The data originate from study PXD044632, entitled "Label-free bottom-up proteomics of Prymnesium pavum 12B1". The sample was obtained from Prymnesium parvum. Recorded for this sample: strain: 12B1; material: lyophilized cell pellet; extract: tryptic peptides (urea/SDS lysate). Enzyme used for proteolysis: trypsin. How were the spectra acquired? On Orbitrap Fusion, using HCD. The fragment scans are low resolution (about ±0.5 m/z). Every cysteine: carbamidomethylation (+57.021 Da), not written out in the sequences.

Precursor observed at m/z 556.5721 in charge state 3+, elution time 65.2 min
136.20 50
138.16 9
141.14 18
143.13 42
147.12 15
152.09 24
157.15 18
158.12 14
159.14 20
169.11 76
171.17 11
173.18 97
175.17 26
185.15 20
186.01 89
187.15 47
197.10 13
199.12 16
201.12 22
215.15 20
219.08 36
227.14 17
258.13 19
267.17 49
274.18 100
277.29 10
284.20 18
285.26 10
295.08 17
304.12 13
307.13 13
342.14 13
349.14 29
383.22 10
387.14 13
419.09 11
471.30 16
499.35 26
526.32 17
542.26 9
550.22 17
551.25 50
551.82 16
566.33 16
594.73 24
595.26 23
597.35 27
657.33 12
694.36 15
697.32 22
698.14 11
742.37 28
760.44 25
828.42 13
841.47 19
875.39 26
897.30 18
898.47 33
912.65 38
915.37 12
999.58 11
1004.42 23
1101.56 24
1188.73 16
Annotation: 175.17 is y1, 274.18 is y2, 526.32 is y4, 597.35 is y5, 760.44 is y6, 875.39 is y7, 1004.42 is y8, 1101.56 is y9, 551.25 is y9++, 594.73 is y10++, 186.01 is b2, 349.14 is b3, 157.15 is y1-H2O, 550.22 is b5-NH3, 136.20 is Y immonium
Peptide call: GQYMSPEDYAHDVR (confidence 99%)
Formula: C71H102N20O25S | Monoisotopic mass: 1666.7046 Da | Mass error: -6.0 ppm | Matched intensity: 34% | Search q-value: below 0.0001 | Observed mass: 1666.694 Da | Residues whose order the peaks leave open: G1-Q2, H11-D12